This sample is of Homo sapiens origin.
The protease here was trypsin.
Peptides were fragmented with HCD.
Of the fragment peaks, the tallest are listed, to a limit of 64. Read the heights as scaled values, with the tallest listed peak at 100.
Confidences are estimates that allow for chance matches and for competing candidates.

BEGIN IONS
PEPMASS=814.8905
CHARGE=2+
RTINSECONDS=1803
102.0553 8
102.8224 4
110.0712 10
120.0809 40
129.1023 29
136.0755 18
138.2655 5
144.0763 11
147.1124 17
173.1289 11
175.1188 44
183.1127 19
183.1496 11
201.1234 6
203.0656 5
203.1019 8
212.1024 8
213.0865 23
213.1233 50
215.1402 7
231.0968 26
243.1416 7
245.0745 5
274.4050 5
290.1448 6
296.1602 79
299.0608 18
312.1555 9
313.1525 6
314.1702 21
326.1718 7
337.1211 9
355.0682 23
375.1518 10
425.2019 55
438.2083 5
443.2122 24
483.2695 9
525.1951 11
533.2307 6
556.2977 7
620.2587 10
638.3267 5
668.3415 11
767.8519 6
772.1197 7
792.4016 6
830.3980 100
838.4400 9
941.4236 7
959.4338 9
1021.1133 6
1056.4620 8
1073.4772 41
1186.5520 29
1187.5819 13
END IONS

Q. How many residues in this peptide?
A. 14 residues.

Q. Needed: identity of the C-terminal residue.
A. Arginine (R).

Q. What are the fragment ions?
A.
y_1 +R: 175.1188
y_2 +D: 290.1448
y_4 +NE: 533.2307
y_5 +S: 620.2587
y_7 +PL: 830.3980
y_8 +E: 959.4338
y_9 +N: 1073.4772
y_10 +L: 1186.5520
b_2 +[+42.0106]-AV: 213.1233
b_3 +T: 314.1702
b_4 +E: 443.2122
b_5 +L: 556.2977
y_8-H2O: 941.4236
y_9-NH3: 1056.4620
b_3-H2O: 296.1602
b_4-H2O: 425.2019
VT-CO internal: 173.1289
VT-H2O internal: 183.1127
VT internal: 201.1234
TE-CO internal: 203.1019
TE-H2O internal: 213.0865
TE internal: 231.0968
ED internal: 245.0745
imm. E: 102.0553

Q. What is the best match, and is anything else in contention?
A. {"[+42.0106]-AVTELNEPLSNEDR": 0.99}

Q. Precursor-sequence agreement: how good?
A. We calculate m/z 814.8917, so the error is -1.5 ppm.